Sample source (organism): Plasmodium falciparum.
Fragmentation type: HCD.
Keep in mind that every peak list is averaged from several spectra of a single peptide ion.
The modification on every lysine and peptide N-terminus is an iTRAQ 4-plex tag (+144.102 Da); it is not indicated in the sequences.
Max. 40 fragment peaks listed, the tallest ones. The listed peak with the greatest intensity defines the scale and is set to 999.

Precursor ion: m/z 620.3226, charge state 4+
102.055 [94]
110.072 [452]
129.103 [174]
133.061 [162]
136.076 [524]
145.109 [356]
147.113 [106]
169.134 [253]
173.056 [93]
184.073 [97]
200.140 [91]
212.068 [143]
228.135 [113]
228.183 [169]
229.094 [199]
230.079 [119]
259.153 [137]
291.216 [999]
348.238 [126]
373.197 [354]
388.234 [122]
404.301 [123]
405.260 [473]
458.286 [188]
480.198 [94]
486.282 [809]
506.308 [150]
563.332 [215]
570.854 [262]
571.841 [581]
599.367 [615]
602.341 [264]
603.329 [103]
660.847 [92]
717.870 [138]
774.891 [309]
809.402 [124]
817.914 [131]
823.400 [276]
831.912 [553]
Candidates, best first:
1. NNILLNNNEHNNNPVGGTNK 0.99
Mods: only the fixed ones; Order not fixed by the main ion series: L5-H10, P14-G16
What each peak is:
291.216	y1
486.282	b3
599.367	b4
831.912	b13++
405.260	y2
110.072	Imm-H
145.109	cleaved tag
373.197	b2
774.891	b12++
823.400	b13-NH3++
602.341	y5-H2O
563.332	y4
229.094	internal NN
458.286	a3
506.308	y3
717.870	b11++
259.153	b1
388.234	y2-NH3
228.135	internal NI
603.329	y5-NH3
102.055	Imm-E
480.198	internal HNNN
660.847	b10++
200.140	internal NI-CO